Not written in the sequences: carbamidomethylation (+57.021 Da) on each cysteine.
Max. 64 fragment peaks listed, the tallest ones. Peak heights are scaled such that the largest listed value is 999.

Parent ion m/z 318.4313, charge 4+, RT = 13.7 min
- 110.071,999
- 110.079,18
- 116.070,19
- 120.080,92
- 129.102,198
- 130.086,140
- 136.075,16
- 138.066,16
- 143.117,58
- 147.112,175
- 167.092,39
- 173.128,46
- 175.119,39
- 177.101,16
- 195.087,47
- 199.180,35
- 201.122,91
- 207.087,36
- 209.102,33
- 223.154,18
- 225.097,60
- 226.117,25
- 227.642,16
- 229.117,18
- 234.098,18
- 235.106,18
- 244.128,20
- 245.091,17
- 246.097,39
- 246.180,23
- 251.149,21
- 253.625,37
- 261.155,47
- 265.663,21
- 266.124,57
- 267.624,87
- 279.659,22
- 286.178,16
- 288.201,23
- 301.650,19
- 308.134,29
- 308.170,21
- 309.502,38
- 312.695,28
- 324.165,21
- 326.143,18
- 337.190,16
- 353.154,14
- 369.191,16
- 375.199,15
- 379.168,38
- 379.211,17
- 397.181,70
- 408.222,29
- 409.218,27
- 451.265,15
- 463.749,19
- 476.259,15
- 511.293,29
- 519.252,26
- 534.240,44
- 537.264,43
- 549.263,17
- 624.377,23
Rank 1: HSTAHLLGHAVK
Match confidence: very strong
Elemental formula: C56H91N19O15; Precursor error: +1.5 ppm; Share of listed intensity explained: 68%; Stretches of unproven order: H1-S2, H9-A10
Assignments:
- immonium H, 110.071
- y1-H2O, 129.102
- y1-NH3, 130.086
- y1, 147.112
- int GH-CO, 167.092
- int GH, 195.087
- b2-H2O, 207.087
- int AH, 209.102
- int HL-CO, 223.154
- b2, 225.097
- y4^2, 227.642
- y2, 246.180
- int HL, 251.149
- int GHA, 266.124
- b5^2, 267.624
- b3-H2O, 308.134
- int LGH, 308.170
- y6^2, 312.695
- b6^2, 324.165
- b3, 326.143
- b4-H2O, 379.168
- b4, 397.181
- b8^2, 409.218
- y5, 511.293
- b5, 534.240
- y6, 624.377

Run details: Protease for the digest: trypsin. How were the spectra acquired? On Q Exactive, using HCD.